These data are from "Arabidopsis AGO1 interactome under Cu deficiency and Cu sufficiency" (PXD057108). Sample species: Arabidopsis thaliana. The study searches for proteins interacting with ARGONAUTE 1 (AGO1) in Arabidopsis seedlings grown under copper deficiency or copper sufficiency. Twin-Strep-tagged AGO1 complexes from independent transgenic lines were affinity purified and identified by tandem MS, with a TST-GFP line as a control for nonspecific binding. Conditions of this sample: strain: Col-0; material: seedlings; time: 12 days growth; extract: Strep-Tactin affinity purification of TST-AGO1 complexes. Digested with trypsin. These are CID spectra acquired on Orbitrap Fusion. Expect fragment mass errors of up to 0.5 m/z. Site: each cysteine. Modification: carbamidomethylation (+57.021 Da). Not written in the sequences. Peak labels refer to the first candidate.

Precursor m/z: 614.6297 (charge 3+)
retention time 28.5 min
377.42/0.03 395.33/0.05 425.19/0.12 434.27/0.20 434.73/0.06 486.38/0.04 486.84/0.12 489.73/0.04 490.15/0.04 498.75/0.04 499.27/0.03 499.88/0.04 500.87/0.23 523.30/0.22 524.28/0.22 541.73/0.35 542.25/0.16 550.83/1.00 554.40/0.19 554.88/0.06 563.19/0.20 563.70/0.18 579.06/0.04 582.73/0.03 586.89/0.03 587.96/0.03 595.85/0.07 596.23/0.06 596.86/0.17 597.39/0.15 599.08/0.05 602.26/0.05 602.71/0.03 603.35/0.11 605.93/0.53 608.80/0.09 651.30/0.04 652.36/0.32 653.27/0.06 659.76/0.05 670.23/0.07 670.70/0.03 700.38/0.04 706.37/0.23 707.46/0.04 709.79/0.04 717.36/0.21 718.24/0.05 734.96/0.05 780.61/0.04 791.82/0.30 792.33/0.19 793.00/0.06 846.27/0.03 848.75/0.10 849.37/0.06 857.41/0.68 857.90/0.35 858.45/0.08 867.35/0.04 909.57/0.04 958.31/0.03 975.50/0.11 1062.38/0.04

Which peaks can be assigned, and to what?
{"425.19": "y3", "434.27": "y7++", "498.75": "y8++", "524.28": "y4", "554.40": "y9-H2O++", "563.19": "y9++", "595.85": "b10++", "602.26": "b5", "608.80": "prec-H2O+++", "652.36": "y5", "653.27": "y5 13C", "717.36": "b6", "718.24": "b6 13C", "734.96": "y12++", "791.82": "y13++", "857.41": "y14++", "975.50": "b8", "1062.38": "b9"}

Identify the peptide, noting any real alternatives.
KMNEVDEESKQVSYR
Confidence in the match: 99%

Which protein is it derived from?
Heat shock 70 kDa protein 6, chloroplastic (HSP70-6, Q9STW6), residues 152 to 166 (shared; other genes: 1).

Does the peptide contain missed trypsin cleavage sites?
Count: 2. Location: after K1 and K10.

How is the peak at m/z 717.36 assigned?
Peak m/z 717.36 -> b6: the first 6 residues (KMNEVD), charge 1+.